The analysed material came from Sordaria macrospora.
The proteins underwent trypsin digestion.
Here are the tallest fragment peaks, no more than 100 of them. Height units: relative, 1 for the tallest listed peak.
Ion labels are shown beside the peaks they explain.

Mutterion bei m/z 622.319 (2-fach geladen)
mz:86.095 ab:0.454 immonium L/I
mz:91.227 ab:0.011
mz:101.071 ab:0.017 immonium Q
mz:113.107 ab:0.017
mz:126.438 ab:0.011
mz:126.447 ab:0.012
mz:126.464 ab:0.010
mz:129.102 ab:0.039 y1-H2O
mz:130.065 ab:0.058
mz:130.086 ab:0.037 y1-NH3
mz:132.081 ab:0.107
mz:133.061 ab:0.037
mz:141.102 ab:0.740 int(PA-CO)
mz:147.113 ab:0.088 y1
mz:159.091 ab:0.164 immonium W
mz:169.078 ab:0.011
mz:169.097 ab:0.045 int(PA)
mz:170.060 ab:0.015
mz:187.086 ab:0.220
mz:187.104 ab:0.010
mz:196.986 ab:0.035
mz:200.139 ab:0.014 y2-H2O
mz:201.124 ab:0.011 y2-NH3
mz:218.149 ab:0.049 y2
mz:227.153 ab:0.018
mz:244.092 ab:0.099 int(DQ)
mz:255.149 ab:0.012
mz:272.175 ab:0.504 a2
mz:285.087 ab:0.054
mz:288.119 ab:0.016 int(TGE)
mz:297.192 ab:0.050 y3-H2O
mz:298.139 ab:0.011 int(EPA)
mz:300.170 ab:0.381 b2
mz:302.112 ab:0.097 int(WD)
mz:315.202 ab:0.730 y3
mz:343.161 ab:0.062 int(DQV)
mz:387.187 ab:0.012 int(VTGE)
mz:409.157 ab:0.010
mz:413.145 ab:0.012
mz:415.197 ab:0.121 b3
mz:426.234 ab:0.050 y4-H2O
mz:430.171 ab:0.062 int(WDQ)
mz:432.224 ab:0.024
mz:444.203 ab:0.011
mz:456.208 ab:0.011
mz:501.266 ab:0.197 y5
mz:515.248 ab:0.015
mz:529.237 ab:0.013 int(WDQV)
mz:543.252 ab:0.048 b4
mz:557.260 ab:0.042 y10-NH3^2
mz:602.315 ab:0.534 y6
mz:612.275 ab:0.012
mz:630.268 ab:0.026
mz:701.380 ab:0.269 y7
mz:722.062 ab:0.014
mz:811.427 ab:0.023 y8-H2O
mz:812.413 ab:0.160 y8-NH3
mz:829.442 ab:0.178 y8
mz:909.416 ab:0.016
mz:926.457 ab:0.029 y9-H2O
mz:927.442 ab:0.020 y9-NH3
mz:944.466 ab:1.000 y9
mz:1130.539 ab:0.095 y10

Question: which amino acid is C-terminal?
Residue: lysine (K).

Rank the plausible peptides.
LWDQVTGEPAK
Reliability: near certain, 99%
Other candidates: none

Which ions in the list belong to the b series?
b2, b3 and b4.

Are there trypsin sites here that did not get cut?
No, none.